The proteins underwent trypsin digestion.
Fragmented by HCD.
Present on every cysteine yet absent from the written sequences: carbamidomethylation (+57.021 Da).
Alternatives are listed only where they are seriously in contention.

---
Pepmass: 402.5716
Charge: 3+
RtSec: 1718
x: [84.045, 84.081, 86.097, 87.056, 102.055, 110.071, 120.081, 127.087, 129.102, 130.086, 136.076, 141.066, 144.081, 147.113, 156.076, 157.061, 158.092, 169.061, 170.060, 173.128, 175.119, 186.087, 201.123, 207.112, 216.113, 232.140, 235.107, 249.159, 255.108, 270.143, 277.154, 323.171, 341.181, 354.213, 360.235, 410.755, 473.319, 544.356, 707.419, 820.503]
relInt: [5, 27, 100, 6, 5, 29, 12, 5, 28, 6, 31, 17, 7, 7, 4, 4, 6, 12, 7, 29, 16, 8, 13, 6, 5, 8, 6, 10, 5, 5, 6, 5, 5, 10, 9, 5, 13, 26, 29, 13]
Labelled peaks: y1 +R (175.119), y2 +G (232.140), y3 +K (360.235), y4 +L (473.319), y5 +A (544.356), y6 +Y (707.419), y6 2+ (354.213), y7 +I (820.503), y7 2+ (410.755), b2 +AN (186.087), b2-NH3 (169.061), b3-H2O (255.108), a2 (158.092), int SI-CO (173.128), int SI (201.123), int YA-CO (207.112), int YA (235.107), int IY-CO (249.159), int IY (277.154), Imm-K-NH3 (84.081), Imm-L/I (86.097), Imm-N (87.056), Imm-Y (136.076)
Peptide: ANSIIYALKGR (uncertain); else ANSILYALKGR (uncertain)